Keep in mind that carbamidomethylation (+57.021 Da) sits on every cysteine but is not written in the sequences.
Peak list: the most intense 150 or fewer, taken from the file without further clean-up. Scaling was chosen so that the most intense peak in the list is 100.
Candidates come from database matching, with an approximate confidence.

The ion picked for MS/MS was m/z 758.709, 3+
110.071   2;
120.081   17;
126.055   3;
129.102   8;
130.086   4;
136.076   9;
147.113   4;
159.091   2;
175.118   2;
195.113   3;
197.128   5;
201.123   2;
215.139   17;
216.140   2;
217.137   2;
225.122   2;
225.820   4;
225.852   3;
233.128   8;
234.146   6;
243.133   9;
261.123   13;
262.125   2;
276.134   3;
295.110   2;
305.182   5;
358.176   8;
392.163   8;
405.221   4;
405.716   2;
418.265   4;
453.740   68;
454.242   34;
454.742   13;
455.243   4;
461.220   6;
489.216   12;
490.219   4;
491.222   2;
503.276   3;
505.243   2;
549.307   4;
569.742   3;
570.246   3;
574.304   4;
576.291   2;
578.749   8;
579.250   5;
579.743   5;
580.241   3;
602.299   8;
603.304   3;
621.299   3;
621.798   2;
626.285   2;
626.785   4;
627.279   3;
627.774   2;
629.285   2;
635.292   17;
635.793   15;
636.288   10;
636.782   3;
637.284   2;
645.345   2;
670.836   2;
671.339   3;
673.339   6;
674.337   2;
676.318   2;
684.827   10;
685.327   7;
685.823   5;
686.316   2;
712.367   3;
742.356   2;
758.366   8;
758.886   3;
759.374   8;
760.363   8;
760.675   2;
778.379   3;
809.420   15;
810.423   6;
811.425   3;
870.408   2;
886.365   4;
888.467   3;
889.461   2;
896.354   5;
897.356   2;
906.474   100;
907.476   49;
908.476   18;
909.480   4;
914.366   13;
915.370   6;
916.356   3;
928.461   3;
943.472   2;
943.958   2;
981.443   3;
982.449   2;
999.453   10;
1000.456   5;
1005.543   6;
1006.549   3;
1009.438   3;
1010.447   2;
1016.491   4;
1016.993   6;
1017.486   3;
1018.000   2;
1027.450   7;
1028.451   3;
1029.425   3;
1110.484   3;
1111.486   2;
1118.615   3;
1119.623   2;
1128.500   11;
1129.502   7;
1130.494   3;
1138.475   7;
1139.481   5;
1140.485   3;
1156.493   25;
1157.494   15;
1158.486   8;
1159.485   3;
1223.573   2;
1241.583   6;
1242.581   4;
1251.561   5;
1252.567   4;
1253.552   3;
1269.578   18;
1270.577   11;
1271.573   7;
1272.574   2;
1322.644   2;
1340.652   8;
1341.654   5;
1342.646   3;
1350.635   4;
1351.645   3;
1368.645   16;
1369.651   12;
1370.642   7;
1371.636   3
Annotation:
m/z 120.081: F immonium
m/z 129.102: y1-H2O
m/z 130.086: y1-NH3
m/z 136.076: Y immonium
m/z 147.113: y1
m/z 195.113: PP internal
m/z 197.128: VP internal
m/z 201.123: y4-NH3^2+
m/z 215.139: a2
m/z 216.140: a2 13C
m/z 225.122: b2-H2O
m/z 233.128: PY-CO internal
m/z 234.146: y2
m/z 243.133: b2
m/z 261.123: PY internal
m/z 262.125: PY internal 13C
m/z 276.134: FQ internal
m/z 295.110: YM internal
m/z 305.182: y3
m/z 358.176: PPY internal
m/z 392.163: PYM internal
m/z 418.265: y4
m/z 453.740: y8^2+
m/z 454.242: y8^2+ 13C
m/z 454.742: y8^2+ 13C2
m/z 455.243: y8^2+ 13C3
m/z 489.216: PPYM internal
m/z 490.219: PPYM internal 13C
m/z 491.222: PPYM internal 13C2
m/z 503.276: y9^2+
m/z 505.243: PYMI internal
m/z 549.307: y5
m/z 602.299: PPYMI internal
m/z 603.304: PPYMI internal 13C
m/z 673.339: PPYMIA internal
m/z 674.337: PPYMIA internal 13C
m/z 712.367: y6
m/z 809.420: y7
m/z 810.423: y7 13C
m/z 811.425: y7 13C2
m/z 888.467: y8-H2O
m/z 896.354: b7-H2O
m/z 897.356: b7-H2O 13C
m/z 906.474: y8
m/z 907.476: y8 13C
m/z 908.476: y8 13C2
m/z 909.480: y8 13C3
m/z 914.366: b7
m/z 915.370: b7 13C
m/z 999.453: a8
m/z 1000.456: a8 13C
m/z 1005.543: y9
m/z 1006.549: y9 13C
m/z 1009.438: b8-H2O
m/z 1010.447: b8-H2O 13C
m/z 1016.491: y17^2+
m/z 1016.993: y17^2+ 13C
m/z 1017.486: y17^2+ 13C2
m/z 1027.450: b8
m/z 1028.451: b8 13C
m/z 1128.500: a9
m/z 1129.502: a9 13C
m/z 1138.475: b9-H2O
m/z 1139.481: b9-H2O 13C
m/z 1140.485: b9-H2O 13C2
m/z 1156.493: b9
m/z 1157.494: b9 13C
m/z 1241.583: a10
m/z 1242.581: a10 13C
m/z 1251.561: b10-H2O
m/z 1252.567: b10-H2O 13C
m/z 1269.578: b10
m/z 1270.577: b10 13C
m/z 1271.573: b10 13C2
m/z 1272.574: b10 13C3
m/z 1340.652: a11
m/z 1341.654: a11 13C
m/z 1342.646: a11 13C2
m/z 1350.635: b11-H2O
m/z 1351.645: b11-H2O 13C
m/z 1368.645: b11
m/z 1369.651: b11 13C
Top candidate: ELFQEMNIELVPPYMIASK, carrying a sodium ion in place of a proton (+21.982 Da) at an undetermined site
Chance of being right: 90%
Precursor neutral mass: 2273.105 Da

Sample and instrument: Organism of origin: Homo sapiens. The proteins were cleaved with trypsin. The peptide ions were fragmented by HCD; the mass spectrometer was Q Exactive.